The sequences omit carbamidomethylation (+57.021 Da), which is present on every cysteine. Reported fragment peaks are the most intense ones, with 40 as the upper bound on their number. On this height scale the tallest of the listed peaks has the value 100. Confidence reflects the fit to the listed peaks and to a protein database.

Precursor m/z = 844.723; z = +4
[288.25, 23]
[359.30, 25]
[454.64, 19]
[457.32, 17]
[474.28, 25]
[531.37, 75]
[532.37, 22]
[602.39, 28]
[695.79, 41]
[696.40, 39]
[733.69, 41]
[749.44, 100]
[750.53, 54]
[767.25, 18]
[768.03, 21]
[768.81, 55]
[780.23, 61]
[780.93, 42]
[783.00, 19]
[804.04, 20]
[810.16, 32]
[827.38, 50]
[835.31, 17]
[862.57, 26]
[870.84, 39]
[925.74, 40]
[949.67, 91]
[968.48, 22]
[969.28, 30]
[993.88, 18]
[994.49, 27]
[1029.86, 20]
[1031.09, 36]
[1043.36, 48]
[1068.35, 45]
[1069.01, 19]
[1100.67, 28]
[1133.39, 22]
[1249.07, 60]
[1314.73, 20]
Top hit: LLARPETSLKYPGLAEFVVLTGASLFAGDALR - very high
PTMs: none
Chemical formula: C156H251N39O44
Backbone bonds with an ion: 14 of 31
Source protein: Enoyl-CoA hydratase/isomerase domain-containing protein (Tb11.01.1910, Q383R4)
Residues: 454-485
Species: Trypanosoma brucei
Order taken from the database: L1-E16, F17-V18, G22-A23
Ion assignments: y2 (288.25), y3 (359.30), y4-NH3 (457.32), y4 (474.28), y5 (531.37), y5 iso1 (532.37), y6 (602.39), b20^3 (733.69), y7 (749.44), y7 iso1 (750.53), b21^3 (767.25), b23^3 or y16-H2O^2 (810.16), y8 (862.57), b16^2 (870.84), b26^3 (925.74), y9 (949.67), b28^3 (968.48), b18^2 (993.88), b19^2 (1043.36), b31^3 (1068.35), b25^2 (1314.73)

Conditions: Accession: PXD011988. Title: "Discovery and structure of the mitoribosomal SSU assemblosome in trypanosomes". Source organism: Trypanosoma brucei brucei TREU927. Affinity-purified small subunit assembly intermediate of the Trypanosoma brucei mitochondrial ribosome was analysed by LC-MS/MS to inventory mitoribosomal proteins and maturation factors. The inventory supported a cryo-EM structure. No comparison groups are designed. Conditions of this sample: strain: TREU927; material: affinity-purified mitoribosomal small subunit assembly intermediate. The enzyme used for digestion was trypsin. Mass spectrometer used: LTQ Orbitrap Elite. Low-resolution MS/MS; allow 0.5 m/z on fragment masses.